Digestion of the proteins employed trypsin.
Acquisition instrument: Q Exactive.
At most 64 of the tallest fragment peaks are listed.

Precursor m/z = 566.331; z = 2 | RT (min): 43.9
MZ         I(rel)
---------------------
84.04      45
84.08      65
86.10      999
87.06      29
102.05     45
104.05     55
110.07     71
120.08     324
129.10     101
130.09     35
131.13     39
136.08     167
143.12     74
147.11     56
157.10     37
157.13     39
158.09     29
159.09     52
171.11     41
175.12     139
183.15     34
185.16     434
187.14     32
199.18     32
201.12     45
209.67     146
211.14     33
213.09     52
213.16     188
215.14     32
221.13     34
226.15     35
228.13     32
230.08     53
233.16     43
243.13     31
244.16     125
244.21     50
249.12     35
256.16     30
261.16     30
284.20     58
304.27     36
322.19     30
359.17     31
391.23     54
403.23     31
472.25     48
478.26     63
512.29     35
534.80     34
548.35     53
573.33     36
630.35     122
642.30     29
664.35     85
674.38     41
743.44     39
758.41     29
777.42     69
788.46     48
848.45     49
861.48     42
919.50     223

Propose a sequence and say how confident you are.
LVAALWSFPK [99%]

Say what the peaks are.
L/I immonium 86.10
a2 185.16
F immonium 120.08
y8 919.50
b2 213.16
y2 244.16
y1-H2O 129.10
y5 664.35
internal-VA-CO 143.12
y6 777.42
K-NH3 immonium 84.08
y4 478.26
b3 284.20
y1 147.11
y3 391.23
W immonium 159.09
y7 848.45
internal-VA 171.11
y2-H2O 226.15
y1-NH3 130.09
internal-AAL 256.16
Probably co-isolated: AAHGYAAYFLGGLLDR [z=3] - y1 175.12, y3 403.23, y5 573.33, y6 630.35, b7 642.30, y7 743.44